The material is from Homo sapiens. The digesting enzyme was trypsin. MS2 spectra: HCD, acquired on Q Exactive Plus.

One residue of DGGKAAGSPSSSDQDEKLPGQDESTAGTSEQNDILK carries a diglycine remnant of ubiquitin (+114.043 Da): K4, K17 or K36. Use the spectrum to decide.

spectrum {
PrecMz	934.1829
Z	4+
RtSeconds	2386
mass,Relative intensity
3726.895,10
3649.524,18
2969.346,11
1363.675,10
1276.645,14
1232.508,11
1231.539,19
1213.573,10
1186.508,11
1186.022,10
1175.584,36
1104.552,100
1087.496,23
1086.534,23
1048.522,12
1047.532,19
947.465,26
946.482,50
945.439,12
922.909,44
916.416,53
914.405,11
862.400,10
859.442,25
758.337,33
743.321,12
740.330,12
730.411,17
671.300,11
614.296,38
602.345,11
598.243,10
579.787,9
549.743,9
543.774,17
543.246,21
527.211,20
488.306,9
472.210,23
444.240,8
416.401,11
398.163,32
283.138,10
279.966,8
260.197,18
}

Ion(s) b4 at 472.210, b6 at 614.296 and b8 at 758.337: match for K4, no match for K17. Compatible with b18^2 at 922.909, y8 at 946.482 and y10 at 1104.552: K4. Not compatible: K36. Modification site K4, peptide DGGK[GG]AAGSPSSSDQDEKLPGQDESTAGTSEQNDILK.

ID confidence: 99%
Fragment ions: 260.197 [y2]; 488.306 [y4]; 602.345 [y5]; 730.411 [y6]; 859.442 [y7]; 946.482 [y8]; 1047.532 [y9]; 1104.552 [y10]; 1175.584 [y11]; 1276.645 [y12]; 1363.675 [y13]; 945.439 [y18^2]; 472.210 [b4]; 543.246 [b5]; 614.296 [b6]; 671.300 [b7]; 758.337 [b8]; 1231.539 [b13]; 922.909 [b18^2]; 1186.022 [b23^2]; 1086.534 [y10-18]; 543.774 [y10-18^2]; 579.787 [y11-17^2]; 740.330 [b8-18]; 549.743 [b12-18^2]; 914.405 [b18-17^2]; 283.138 [int(PGQ)]; 398.163 [int(PGQD)]; 527.211 [int(PGQDE)]